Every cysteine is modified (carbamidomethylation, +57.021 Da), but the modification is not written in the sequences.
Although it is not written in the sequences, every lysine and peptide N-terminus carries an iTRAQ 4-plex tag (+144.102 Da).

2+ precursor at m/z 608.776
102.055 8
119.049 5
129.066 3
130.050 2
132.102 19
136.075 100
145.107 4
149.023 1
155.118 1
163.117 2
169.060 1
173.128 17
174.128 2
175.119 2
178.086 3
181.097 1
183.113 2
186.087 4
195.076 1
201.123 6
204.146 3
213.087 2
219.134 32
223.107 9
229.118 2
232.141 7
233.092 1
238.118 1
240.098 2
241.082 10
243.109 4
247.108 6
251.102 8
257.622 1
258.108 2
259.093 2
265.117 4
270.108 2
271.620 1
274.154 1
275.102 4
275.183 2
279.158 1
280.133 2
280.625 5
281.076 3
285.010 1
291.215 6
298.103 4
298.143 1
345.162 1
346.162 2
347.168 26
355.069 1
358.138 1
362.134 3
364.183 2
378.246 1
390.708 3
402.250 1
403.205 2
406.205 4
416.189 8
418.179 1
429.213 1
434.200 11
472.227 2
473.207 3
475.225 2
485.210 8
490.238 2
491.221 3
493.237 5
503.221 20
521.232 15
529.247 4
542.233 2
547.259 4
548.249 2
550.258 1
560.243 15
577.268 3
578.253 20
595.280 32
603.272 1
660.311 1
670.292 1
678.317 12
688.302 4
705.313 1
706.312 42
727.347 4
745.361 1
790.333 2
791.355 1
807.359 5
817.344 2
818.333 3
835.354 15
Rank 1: SDSSGQEYSL, 0.99
Theoretical neutral mass: 1215.5377 Da
Share of listed intensity explained: 66%
Protein: BTB/POZ domain-containing protein KCTD3 (KCTD3, Q9Y597)
Protein positions: 806-815
Measured neutral mass: 1215.537 Da
Order taken from the database: none
Identified fragments: 102.055 imm. E | 132.102 y(1) | 136.075 imm. Y | 186.087 int. GQ | 201.123 y(2)-H2O | 204.146 a(1) | 219.134 y(2) | 223.107 int. YS-CO | 232.141 b(1) | 233.092 int. YS-H2O | 240.098 int. QE-H2O | 251.102 int. YS | 258.108 int. QE | 347.168 b(2) | 364.183 y(3)-H2O | 406.205 a(3) | 416.189 b(3)-H2O | 434.200 b(3) | 493.237 a(4) | 503.221 b(4)-H2O | 521.232 b(4) | 550.258 a(5) | 560.243 b(5)-H2O | 578.253 b(5) | 678.317 a(6) | 688.302 b(6)-H2O | 706.312 b(6) | 807.359 a(7) | 817.344 b(7)-H2O | 818.333 b(7)-NH3 | 835.354 b(7)

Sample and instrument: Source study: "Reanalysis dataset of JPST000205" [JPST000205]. Derived from Homo sapiens. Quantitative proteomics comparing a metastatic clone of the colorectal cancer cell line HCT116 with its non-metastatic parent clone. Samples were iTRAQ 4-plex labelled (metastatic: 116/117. Sample details: strain: HCT116; material: cells; health: colorectal cancer; itraq mix: metastatic clone (116, 117) vs non-metastatic parent clone (114, 115). Proteins were cut into peptides with trypsin. The data come from LTQ Orbitrap Velos.